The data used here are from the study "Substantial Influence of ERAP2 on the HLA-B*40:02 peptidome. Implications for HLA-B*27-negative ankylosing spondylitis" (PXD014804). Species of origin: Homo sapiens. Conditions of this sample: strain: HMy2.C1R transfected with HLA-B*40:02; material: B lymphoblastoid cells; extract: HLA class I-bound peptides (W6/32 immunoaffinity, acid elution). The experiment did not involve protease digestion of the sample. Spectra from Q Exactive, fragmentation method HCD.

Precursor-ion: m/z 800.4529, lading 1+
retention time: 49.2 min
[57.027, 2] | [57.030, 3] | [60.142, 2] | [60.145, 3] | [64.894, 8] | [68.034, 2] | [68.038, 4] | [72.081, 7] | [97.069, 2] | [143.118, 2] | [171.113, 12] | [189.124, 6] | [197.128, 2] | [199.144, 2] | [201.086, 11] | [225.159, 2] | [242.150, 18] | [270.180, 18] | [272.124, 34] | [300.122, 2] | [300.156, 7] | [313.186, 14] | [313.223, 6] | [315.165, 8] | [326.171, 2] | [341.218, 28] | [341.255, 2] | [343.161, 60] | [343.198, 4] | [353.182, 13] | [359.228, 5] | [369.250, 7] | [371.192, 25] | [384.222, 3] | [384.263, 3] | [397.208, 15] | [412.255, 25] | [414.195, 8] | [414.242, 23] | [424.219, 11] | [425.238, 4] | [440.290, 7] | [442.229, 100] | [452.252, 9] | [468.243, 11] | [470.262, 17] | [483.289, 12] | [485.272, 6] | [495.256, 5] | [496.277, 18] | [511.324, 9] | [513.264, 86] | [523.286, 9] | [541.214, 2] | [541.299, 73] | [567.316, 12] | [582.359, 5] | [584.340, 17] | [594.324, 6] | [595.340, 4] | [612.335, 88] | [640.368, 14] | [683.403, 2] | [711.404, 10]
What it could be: {"AEAAVVAVA": "55%", "AEVAAAVVA": "40%"}
More than one sequence is compatible with the scan.
Measured neutral mass: 799.446 Da
Annotated peaks, assuming the first:
m/z 72.081: immonium V
m/z 171.113: y2-H2O+
m/z 189.124: y2+
m/z 199.144: int. VV
m/z 201.086: b2+
m/z 242.150: y3-H2O+
m/z 270.180: int. AVV
m/z 272.124: b3+
m/z 315.165: a4+
m/z 341.218: y4-H2O+
m/z 343.161: b4+
m/z 359.228: y4+
m/z 369.250: int. VVAV
m/z 371.192: int. EAAV
m/z 424.219: b5-H2O+
m/z 442.229: b5+
m/z 523.286: b6-H2O+
m/z 541.299: b6+
m/z 584.340: a7+
m/z 594.324: b7-H2O+
m/z 612.335: b7+
m/z 711.404: b8+